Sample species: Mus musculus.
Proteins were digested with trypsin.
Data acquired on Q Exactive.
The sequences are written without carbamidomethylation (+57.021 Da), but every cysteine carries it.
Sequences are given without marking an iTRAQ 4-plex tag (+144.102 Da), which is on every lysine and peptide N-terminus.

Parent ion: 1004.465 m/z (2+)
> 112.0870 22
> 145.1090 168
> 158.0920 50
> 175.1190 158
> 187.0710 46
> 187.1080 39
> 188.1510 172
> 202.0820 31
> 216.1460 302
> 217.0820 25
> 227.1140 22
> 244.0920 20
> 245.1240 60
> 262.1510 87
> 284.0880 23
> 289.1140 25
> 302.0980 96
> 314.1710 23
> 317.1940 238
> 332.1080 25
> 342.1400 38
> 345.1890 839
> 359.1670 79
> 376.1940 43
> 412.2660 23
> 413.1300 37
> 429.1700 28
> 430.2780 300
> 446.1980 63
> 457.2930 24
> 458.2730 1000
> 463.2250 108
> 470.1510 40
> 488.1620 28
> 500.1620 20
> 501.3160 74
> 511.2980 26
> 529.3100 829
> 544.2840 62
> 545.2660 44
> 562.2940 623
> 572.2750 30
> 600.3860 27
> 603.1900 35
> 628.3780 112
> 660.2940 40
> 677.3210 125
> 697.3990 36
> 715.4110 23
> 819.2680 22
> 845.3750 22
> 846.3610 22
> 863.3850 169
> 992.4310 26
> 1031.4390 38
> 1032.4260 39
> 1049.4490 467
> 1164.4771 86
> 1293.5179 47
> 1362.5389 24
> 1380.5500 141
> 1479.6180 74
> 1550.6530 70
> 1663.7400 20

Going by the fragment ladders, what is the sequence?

Given a precursor m/z of 1004.465 and a charge of 2+, the neutral mass equals 2006.915 Da.

y ladder, read from the C-terminal end, beginning with water plus a proton (19.018):
y1 175.1190: +156.1012 = R
y2 262.1510: +87.0320 = S
y3 376.1940: +114.0430 = N
y4 463.2250: +87.0310 = S
y5 562.2940: +99.0690 = V
y6 677.3210: +115.0270 = D
y(n) 863.3850: +186.0640 = a gap, perhaps W, or A + D, or E + G
y(n) 992.4310: +129.0460 = E
y(n) 1049.4490: +57.0180 = G
y(n) 1164.4771: +115.0281 = D
y(n) 1293.5179: +129.0408 = E
y(n) 1380.5500: +87.0321 = S
y(n) 1479.6180: +99.0680 = V
y(n) 1550.6530: +71.0350 = A
y(n) 1663.7400: +113.0870 = L/I
Step from the last y ion to MH+: 344.18 = a gap, perhaps A + E, after taking off the terminal +144.10

From the N-terminus, the b series, with one proton (1.007) as its origin:
b1 216.1460: +215.1387 = A with the terminal +144.10
b2 345.1890: +129.0430 = E
b3 458.2730: +113.0840 = L/I
b4 529.3100: +71.0370 = A
b5 628.3780: +99.0680 = V
b6 715.4110: +87.0330 = S

These singly charged ions give only part of the sequence: AELAVSEDGE<gap 186.0640>DVSNSR. L stands for leucine or isoleucine, which have the same mass.

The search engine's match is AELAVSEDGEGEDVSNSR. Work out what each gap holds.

186.0640: GE, 186.064 by calculation
Whole peptide: calculated 2006.915 Da, measured 2006.915.

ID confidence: near certain
Marked peaks: 112.09 immonium R-NH3, 145.11 cleaved tag, 158.09 y1-NH3+, 175.12 y1+, 187.07 int(GE), 187.11 int(VS), 188.15 a1+, 202.08 int(SN), 216.15 b1+, 217.08 int(SE), 244.09 int(GEG), 245.12 y2-NH3+, 262.15 y2+, 284.09 int(EDG-H2O), 289.11 int(SNS), 302.10 int(EDG), 314.17 int(ELA), 317.19 a2+, 332.11 int(SED), 345.19 b2+, 359.17 y3-NH3+, 376.19 y3+, 430.28 a3+, 446.20 y4-NH3+, 458.27 b3+, 463.23 y4+, 501.32 a4+, 511.30 b4-H2O+, 529.31 b4+, 544.28 y5-H2O+, 545.27 y5-NH3+, 562.29 y5+, 600.39 a5+, 628.38 b5+, 660.29 y6-NH3+, 677.32 y6+, 697.40 b6-H2O+, 715.41 b6+, 845.38 y8-H2O+, 846.36 y8-NH3+, 863.39 y8+, 992.43 y9+, 1031.44 y10-H2O+, 1032.43 y10-NH3+, 1049.45 y10+, 1164.48 y11+, 1293.52 y12+, 1362.54 y13-H2O+, 1380.55 y13+, 1479.62 y14+, 1550.65 y15+, 1663.74 y16+